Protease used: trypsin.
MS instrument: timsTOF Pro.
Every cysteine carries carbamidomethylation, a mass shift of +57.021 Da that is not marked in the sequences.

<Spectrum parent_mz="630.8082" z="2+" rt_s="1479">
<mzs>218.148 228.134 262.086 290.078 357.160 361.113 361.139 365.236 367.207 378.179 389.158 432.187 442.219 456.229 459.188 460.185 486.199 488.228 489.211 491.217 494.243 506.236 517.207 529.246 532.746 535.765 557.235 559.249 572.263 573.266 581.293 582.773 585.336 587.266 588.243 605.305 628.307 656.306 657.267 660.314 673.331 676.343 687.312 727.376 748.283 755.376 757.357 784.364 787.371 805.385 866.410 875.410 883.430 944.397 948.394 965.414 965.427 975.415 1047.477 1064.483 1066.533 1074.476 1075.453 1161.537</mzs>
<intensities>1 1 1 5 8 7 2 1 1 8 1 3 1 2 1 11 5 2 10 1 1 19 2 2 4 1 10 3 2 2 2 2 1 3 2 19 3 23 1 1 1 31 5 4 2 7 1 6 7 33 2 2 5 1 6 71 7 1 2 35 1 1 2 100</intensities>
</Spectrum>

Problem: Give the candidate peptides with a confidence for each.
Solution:
- VPVCEAVQCAK [0.99]

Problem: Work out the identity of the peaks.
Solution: y2 = 218.148 | internal-VQ = 228.134 | internal-CE-CO = 262.086 | internal-CE = 290.078 | internal-PVC = 357.160 | y3 = 378.179 | b4 = 456.229 | internal-VCEA = 460.185 | internal-PVCE = 486.199 | y4-H2O = 488.228 | y4-NH3 = 489.211 | y4 = 506.236 | y9^2 = 532.746 | internal-PVCEA = 557.235 | y10-H2O^2 = 572.263 | y5 = 605.305 | a6 = 628.307 | b6 = 656.306 | y6 = 676.343 | a7 = 727.376 | b7 = 755.376 | y7-H2O = 787.371 | y7 = 805.385 | b8-NH3 = 866.410 | b8 = 883.430 | y8-NH3 = 948.394 | y8 = 965.414 | y9 = 1064.483 | y10 = 1161.537